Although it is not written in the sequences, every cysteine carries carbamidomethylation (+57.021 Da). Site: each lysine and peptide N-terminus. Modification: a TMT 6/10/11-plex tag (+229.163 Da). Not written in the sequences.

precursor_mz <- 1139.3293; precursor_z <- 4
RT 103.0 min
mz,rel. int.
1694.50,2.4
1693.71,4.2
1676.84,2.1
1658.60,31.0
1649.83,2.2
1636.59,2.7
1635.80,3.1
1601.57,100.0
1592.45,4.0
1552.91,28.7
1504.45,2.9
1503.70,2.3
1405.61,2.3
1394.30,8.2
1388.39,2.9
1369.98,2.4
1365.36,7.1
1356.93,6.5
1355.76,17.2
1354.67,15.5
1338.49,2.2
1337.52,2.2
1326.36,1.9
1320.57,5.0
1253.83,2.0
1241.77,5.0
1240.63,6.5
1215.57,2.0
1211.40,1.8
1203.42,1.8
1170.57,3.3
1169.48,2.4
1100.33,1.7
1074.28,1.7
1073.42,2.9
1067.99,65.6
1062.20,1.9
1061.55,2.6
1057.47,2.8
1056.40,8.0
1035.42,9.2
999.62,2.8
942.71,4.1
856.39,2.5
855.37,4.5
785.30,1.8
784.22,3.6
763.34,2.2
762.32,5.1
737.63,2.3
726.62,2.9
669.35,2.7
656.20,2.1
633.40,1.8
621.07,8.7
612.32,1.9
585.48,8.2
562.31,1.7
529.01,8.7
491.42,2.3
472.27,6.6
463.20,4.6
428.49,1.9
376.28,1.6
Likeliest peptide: ELPSQASGGLANPPPVNLEDS[+79.9663]LDEDLIRNPASSVEAVSK [0.50] or ELPSQASGGLANPPPVNLEDSLDEDLIRNPAS[+79.9663]SVEAVSK [0.25] or ELPSQASGGLANPPPVNLEDSLDEDLIRNPASS[+79.9663]VEAVSK [0.25]
Protein's organism: Homo sapiens; Neutral mass: 4553.288 Da
Fragment ions under the best match: 463.20 y2, 562.31 y3, 633.40 y4, 762.32 y5, 1035.42 y8, 1405.61 y23^2, 1067.99 y27^3, 472.27 b2, 656.20 b4, 784.22 b5, 855.37 b6, 999.62 b8, 1056.40 b9, 529.01 b9^2, 1169.48 b10, 585.48 b10^2, 1240.63 b11, 621.07 b11^2, 1354.67 b12, 1355.76 y37-18^3, 1337.52 b12-17, 763.34 y5+i, 785.30 b5+i, 856.39 b6+i, 1057.47 b9+i, 1241.77 b11+i, 1338.49 b12-17+i

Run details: The analysed material came from Homo sapiens. Experimental condition: strain: HEK293T; material: cells; extract: phosphopeptide enrichment (Fe-NTA); fraction: 6. Proteins were digested with trypsin. Data were collected with CID fragmentation on Orbitrap Fusion Lumos. MS2 resolution: low (0.5 m/z tolerance).